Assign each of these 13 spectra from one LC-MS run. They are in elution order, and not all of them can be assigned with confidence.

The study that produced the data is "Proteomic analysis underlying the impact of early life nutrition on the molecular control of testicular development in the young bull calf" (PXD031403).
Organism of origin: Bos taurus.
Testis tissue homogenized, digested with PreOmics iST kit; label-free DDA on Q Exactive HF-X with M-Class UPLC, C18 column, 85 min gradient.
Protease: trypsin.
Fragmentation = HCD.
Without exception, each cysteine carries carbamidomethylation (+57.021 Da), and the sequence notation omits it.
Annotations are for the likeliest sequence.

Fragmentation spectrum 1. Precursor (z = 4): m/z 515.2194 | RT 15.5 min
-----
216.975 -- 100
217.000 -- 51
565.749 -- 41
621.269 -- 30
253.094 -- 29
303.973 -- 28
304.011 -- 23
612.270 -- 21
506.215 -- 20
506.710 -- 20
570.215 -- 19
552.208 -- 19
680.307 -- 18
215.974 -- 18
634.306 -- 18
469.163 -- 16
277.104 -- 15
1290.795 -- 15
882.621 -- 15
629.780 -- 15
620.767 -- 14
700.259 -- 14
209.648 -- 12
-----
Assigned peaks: 565.749 y9^2, 621.269 y10-17^2, 253.094 b2, 506.215 y8-18^2, 506.710 y8-17^2, 570.215 b5, 552.208 b5-18, 680.307 y11^2, 634.306 y5, 469.163 b4, 629.780 y10^2, 620.767 y10-18^2
Sequence: DHSETETQTEEHTEQEK 0.90
Chemical formula: C81H124N24O39
Bonds covered: 7 of 16
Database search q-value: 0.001

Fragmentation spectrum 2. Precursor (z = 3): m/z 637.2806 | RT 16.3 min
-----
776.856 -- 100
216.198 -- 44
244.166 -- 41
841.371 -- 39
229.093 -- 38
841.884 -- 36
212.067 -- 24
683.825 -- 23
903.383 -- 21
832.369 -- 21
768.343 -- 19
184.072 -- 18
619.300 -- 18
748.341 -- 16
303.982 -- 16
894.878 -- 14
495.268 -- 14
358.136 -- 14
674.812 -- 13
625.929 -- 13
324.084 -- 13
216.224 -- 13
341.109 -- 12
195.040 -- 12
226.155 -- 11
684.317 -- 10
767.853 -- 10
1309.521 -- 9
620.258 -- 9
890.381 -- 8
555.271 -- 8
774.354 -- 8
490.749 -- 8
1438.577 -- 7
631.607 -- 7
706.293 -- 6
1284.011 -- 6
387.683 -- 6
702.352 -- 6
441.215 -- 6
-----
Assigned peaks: 776.856 y13^2, 244.166 y2, 841.371 y14^2, 229.093 b2, 212.067 b2-17, 683.825 y11^2, 832.369 y14-18^2, 768.343 y13-17^2, 619.300 y10^2, 748.341 y12^2, 495.268 y4, 358.136 b3, 674.812 y11-18^2, 341.109 b3-17, 226.155 y2-18, 767.853 y13-18^2, 555.271 y9^2, 490.749 y8^2, 631.607 prec-17^3, 441.215 y7^2
Sequence: NNEGEEQEVRDDNHPK 0.99
Chemical formula: C75H116N26O33
Bonds covered: 10 of 15
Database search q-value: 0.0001

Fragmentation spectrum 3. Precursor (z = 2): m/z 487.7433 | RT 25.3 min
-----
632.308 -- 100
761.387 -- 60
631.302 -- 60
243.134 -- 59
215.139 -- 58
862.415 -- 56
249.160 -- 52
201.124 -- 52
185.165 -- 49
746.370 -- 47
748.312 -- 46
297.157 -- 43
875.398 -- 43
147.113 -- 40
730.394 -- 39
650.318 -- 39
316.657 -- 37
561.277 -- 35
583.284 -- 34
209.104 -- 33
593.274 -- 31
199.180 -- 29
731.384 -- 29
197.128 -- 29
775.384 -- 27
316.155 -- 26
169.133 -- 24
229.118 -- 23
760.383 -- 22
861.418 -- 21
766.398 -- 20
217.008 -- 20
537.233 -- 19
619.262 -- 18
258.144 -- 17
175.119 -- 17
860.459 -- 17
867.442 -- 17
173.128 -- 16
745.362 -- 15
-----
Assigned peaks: 201.124 a2, 746.370 y6, 875.398 y7, 229.118 b2, 175.119 y1
Sequence: VEELEAER 0.90
Chemical formula: C40H67N11O17
Bonds covered: 3 of 7
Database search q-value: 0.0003

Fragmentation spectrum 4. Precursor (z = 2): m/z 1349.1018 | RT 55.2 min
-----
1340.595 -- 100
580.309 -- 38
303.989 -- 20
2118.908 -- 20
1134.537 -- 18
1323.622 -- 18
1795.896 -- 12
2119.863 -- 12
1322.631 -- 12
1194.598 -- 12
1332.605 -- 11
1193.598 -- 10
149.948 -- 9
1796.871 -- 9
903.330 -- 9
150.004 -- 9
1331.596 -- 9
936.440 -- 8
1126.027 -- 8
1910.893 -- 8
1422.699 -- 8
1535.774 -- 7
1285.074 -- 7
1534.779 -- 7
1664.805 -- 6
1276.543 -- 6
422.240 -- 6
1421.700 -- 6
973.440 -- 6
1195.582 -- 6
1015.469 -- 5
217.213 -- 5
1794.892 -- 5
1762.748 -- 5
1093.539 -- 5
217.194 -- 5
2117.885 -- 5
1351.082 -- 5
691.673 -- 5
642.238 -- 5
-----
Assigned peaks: 1340.595 prec-17^2, 580.309 y5, 1322.631 y12, 1194.598 y11 isotope, 1193.598 y11, 903.330 b8, 936.440 y9, 1422.699 y13 isotope, 1535.774 y14 isotope, 1534.779 y14, 422.240 y3, 1421.700 y13, 2117.885 b19, 642.238 b6-18
Sequence: EGEDQTQDMELVETRPSGDGTFQK 0.90
Chemical formula: C110H173N31O46S
Bonds covered: 8 of 23
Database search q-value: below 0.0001

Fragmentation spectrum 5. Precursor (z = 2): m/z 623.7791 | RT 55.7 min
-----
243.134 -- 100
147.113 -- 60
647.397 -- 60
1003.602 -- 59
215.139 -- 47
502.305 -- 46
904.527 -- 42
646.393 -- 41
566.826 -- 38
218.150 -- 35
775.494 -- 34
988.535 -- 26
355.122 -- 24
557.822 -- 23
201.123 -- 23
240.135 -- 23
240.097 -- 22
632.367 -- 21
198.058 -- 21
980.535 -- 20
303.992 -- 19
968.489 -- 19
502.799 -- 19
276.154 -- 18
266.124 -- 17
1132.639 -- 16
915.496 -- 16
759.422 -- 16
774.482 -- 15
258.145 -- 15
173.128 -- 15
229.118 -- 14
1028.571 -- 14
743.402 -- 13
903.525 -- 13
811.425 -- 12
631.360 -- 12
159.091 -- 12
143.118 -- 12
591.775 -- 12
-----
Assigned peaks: 147.113 y1, 968.489 y8, 276.154 y2, 258.145 y2-18
Sequence: M[Oxidation]MEM[Oxidation]FGLVEK 0.60; MM[Oxidation]EM[Oxidation]FGLVEK 0.30
The fragments leave the site open.

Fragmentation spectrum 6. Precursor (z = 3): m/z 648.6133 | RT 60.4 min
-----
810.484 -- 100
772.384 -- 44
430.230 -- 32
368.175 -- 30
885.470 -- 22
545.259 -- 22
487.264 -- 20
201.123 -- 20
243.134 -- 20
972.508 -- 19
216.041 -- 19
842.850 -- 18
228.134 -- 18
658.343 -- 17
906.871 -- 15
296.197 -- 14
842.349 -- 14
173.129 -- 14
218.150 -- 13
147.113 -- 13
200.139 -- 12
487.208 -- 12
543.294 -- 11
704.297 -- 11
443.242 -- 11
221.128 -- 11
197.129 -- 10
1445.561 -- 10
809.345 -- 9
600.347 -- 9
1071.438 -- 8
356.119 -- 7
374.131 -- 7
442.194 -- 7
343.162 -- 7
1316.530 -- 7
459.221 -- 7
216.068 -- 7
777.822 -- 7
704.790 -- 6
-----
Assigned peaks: 368.175 b3, 243.134 y2-18, 842.850 b15^2 isotope, 906.871 b16^2, 842.349 b15^2, 704.297 b13^2, 777.822 b14^2
Sequence: VMHPETMNASGHDFEEL 0.90
Chemical formula: C82H122N22O29S2
Bonds covered: 5 of 16
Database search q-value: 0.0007
Likely co-fragmented peptide: DGSNLPILPSQR (2+), giving 374.131 b4, 487.264 y4, 600.347 y5, 810.484 y7

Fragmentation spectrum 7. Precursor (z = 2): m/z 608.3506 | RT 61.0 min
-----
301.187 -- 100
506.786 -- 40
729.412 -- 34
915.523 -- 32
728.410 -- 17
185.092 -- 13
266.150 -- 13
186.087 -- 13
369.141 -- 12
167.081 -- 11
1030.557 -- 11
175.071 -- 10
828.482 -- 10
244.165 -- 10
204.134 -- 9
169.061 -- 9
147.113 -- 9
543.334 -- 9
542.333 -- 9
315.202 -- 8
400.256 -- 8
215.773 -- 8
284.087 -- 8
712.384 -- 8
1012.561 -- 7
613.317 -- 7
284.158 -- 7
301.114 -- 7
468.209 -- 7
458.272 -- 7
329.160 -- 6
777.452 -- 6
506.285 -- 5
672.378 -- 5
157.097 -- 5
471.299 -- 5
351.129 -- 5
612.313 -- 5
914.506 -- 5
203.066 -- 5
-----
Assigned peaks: 147.113 y1, 315.202 y3, 777.452 y7
Sequence: VEPIVTVYPAK 0.90
Chemical formula: C58H94N12O16
Bonds covered: 3 of 10
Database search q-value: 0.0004
Likely co-fragmented peptide: DSPSVWAAVPGK (2+), giving 203.066 b2, 204.134 y2, 301.187 y3, 400.256 y4, 542.333 y6, 728.410 y7, 914.506 y9

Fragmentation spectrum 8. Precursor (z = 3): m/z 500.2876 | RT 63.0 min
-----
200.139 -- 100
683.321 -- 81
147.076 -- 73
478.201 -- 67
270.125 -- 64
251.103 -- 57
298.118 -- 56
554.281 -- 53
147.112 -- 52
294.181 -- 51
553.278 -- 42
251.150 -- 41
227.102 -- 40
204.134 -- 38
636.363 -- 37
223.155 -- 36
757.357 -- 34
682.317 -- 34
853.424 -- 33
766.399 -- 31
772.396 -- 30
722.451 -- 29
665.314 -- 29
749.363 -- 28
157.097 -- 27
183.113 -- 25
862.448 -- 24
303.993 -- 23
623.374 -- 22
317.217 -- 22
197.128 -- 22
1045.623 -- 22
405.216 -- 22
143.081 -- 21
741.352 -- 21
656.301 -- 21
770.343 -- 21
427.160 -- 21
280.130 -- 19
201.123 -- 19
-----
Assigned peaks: 200.139 a2, 147.112 y1, 636.363 y11^2, 1045.623 y9
Sequence: NLPEITNITEVKK 0.90
Chemical formula: C66H115N17O22
Bonds covered: 3 of 12
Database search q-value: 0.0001

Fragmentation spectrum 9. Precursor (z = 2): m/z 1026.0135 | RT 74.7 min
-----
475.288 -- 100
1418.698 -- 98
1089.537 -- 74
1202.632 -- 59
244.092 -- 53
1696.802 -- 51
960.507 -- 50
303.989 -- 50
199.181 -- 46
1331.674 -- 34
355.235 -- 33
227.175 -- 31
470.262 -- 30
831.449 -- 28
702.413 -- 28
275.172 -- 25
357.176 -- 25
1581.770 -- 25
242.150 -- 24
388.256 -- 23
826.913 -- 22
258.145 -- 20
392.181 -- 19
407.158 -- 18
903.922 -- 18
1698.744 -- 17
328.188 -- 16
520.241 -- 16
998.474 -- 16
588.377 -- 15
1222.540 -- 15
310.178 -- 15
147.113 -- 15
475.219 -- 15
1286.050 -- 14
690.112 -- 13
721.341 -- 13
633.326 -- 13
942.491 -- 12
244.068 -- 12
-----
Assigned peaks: 475.288 y4, 1418.698 y12, 1089.537 y9, 1202.632 y10, 244.092 internal QD, 1696.802 y14, 960.507 y8, 199.181 a2, 1331.674 y11, 355.235 b3, 227.175 b2, 470.262 b4, 831.449 y7, 702.413 y6, 275.172 y2, 357.176 internal LQD, 1581.770 y13, 242.150 internal LQ, 388.256 y3, 258.145 y2-17, 407.158 internal QDY, 903.922 y15-18^2, 520.241 internal LQDY, 588.377 y5, 147.113 y1, 633.326 b5, 942.491 y8-18
Sequence: LLQDYSELEEENISLQK 0.99
Chemical formula: C89H143N21O34
Bonds covered: 15 of 16
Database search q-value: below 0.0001

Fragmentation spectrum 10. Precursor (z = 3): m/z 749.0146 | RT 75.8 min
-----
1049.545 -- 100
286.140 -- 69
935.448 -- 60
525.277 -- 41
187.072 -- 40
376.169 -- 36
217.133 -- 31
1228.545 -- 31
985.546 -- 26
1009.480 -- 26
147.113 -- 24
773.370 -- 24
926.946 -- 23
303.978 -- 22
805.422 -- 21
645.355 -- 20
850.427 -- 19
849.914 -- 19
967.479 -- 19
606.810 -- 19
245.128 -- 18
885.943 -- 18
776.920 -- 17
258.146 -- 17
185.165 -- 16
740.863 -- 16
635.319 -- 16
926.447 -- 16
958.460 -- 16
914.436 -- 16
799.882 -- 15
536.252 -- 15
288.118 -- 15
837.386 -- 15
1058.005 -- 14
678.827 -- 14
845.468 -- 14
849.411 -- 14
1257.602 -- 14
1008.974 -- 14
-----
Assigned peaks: 187.072 b2, 1228.545 y9, 773.370 y5, 849.914 y13^2 isotope, 799.882 y12^2, 288.118 b3, 678.827 y10^2, 849.411 y13^2
Sequence: GETMEVIEKPENDPEWWR 0.90
Chemical formula: C99H145N25O33S
Bonds covered: 7 of 17
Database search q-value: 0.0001
Likely co-fragmented peptide: GEVYPFGIVGM[Oxidation]ANK (2+), giving 147.113 y1, 286.140 b3, 536.252 y5, 635.319 y6, 805.422 y8, 1049.545 y10

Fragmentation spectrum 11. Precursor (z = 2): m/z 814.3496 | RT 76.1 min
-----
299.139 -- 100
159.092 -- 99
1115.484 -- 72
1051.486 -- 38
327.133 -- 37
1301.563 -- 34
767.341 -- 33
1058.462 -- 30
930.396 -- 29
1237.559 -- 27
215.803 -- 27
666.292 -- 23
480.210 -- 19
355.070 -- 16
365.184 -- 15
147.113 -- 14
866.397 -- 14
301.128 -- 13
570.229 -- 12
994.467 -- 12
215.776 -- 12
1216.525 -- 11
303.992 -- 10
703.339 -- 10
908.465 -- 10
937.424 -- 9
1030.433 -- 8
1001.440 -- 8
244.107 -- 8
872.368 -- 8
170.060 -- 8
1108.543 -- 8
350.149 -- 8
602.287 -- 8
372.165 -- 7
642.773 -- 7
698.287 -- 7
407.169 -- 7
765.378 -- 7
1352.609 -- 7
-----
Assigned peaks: 299.139 a2, 159.092 immonium W, 1115.484 y10, 1051.486 y10-64, 327.133 b2, 1301.563 y11, 767.341 y6, 1058.462 y9, 930.396 y7, 1237.559 y11-64, 666.292 y5, 480.210 y4, 365.184 y3, 147.113 y1, 301.128 internal WGG, 570.229 b4, 994.467 y9-64, 703.339 y6-64, 1001.440 y8, 244.107 internal WG, 350.149 internal YW, 372.165 internal WGGA, 642.773 y11-17^2, 698.287 b6, 407.169 internal YWG
Sequence: YYWGGAYTWDM[Oxidation]AK 0.99
Chemical formula: C78H98N16O21S
Bonds covered: 10 of 12
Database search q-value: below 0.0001

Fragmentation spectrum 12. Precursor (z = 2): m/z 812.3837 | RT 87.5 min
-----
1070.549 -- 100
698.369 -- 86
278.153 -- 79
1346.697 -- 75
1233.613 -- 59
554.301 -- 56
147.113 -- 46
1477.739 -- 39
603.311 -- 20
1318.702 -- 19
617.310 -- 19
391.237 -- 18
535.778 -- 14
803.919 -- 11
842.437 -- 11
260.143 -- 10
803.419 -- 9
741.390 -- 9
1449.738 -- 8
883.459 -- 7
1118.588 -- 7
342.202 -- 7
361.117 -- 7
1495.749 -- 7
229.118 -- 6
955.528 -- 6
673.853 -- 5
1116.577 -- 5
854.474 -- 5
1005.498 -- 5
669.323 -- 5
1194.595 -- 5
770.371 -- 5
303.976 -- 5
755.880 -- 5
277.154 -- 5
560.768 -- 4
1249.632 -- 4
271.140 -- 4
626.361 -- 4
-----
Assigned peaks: 361.117 b3, 1116.577 y10
Sequence: CEAFGWNTLVVDGR 0.60

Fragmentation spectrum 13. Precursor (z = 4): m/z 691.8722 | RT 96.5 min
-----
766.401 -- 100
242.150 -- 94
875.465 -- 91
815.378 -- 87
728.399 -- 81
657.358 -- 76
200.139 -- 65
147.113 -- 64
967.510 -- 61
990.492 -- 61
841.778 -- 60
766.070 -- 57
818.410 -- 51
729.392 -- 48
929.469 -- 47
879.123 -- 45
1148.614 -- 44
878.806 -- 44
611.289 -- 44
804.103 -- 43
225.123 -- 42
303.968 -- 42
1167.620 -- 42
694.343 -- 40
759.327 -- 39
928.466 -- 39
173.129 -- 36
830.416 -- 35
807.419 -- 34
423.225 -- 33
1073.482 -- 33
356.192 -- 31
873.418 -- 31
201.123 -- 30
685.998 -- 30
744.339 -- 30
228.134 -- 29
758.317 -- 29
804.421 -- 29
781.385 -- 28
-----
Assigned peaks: 766.401 y22^3 isotope, 242.150 b2, 147.113 y1, 967.510 y9, 841.778 y24^3, 766.070 y22^3, 729.392 y14-17^2, 225.123 b2-17, 1167.620 y11, 356.192 b3
Sequence: IQNIGEQGHISLLGHSLGAYISTLDK 0.60
Likely co-fragmented peptide: VPSTETEALASNLMGM[Oxidation]FEK (3+), giving 423.225 y3, 744.339 b7, 758.317 y6, 815.378 b8, 928.466 b9